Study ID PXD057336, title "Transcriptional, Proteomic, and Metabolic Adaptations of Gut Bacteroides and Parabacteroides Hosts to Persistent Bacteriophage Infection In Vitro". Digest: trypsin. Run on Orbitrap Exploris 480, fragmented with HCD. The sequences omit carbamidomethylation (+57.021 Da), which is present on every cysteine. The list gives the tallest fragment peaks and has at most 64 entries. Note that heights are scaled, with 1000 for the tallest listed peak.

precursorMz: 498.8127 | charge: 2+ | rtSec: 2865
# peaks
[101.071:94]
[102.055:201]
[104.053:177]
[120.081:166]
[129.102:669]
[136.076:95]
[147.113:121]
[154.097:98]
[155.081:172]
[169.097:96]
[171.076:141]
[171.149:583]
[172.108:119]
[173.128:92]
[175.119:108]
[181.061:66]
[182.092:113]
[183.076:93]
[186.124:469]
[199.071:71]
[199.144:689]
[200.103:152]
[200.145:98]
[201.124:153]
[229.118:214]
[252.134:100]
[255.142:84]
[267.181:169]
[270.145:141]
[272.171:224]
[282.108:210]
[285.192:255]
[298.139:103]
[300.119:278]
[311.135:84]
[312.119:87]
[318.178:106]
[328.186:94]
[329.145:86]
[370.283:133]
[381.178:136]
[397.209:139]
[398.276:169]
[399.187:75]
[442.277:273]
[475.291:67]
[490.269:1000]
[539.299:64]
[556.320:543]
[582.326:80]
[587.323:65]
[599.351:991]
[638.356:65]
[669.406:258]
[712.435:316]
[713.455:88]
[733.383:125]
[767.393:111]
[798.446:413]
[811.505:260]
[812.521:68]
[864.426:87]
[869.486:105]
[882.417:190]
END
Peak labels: 129.10 = y1-H2O; 147.11 = y1; 169.10 = b2-NH3; 186.12 = b2; 267.18 = b3-H2O; 285.19 = b3; 318.18 = y3; 370.28 = a4; 398.28 = b4; 582.33 = y6-NH3; 599.35 = y6; 712.44 = y7; 811.51 = y8
Suggested sequence: GKVIPALNGK
Est. probability: 0.99
Molecular formula: C45H81N13O12; Matched intensity: 30%; Backbone bonds with an ion: 5 of 9; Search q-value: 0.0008; Measured neutral mass: 995.611 Da